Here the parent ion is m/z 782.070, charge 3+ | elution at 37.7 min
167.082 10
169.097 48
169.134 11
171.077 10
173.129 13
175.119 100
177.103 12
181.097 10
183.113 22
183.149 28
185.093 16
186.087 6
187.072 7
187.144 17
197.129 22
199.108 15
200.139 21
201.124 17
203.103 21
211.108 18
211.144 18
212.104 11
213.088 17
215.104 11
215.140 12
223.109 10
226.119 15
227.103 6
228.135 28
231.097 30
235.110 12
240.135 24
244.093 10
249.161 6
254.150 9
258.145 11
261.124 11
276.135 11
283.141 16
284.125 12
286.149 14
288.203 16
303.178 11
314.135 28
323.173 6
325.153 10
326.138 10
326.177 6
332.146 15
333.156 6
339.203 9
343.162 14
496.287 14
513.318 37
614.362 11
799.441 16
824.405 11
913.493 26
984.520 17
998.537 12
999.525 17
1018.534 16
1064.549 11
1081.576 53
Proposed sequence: TETITGFQVDAVPANGQTPIQR with an M+1 precursor
Posterior probability: 90%
Other possibilities: nothing close
Molecular formula: C101H163N29O35
Monoisotopic mass: 2342.1866 Da
Intensity explained: 43%
Bonds covered: 10 of 21
From protein: Fibronectin (FN1, P02751)
Location: 1929-1950
Species: Homo sapiens
Order taken from the database: T1-E2, I4-V12, G16-Q17, P19-I20
Annotated peaks:
- y(1), 175.119
- a(2), 203.103
- b(2)-H2O, 213.088
- b(2), 231.097
- int(PAN), 283.141
- y(2)-NH3, 286.149
- y(2), 303.178
- b(3)-H2O, 314.135
- b(3), 332.146
- int(GFQ), 333.156
- int(PIQ), 339.203
- int(QVD), 343.162
- y(4)-NH3, 496.287
- y(4), 513.318
- y(5), 614.362
- y(7), 799.441
- y(8), 913.493
- y(9), 984.520
- y(10)-NH3, 1064.549
- y(10), 1081.576

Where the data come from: Taxon: Homo sapiens. The study asks whether protein cargo in exosomes stays ubiquitylated, by profiling the proteome and ubiquitylation sites of human urinary exosomes. Exosome proteins were fractionated and analysed as a total proteome. Ubiquitin-remnant peptides were enriched by immunoprecipitation to map ubiquitylation sites and linkage types. Sample conditions: material: urinary exosomes. Digestion protease: trypsin. The method of fragmentation was HCD.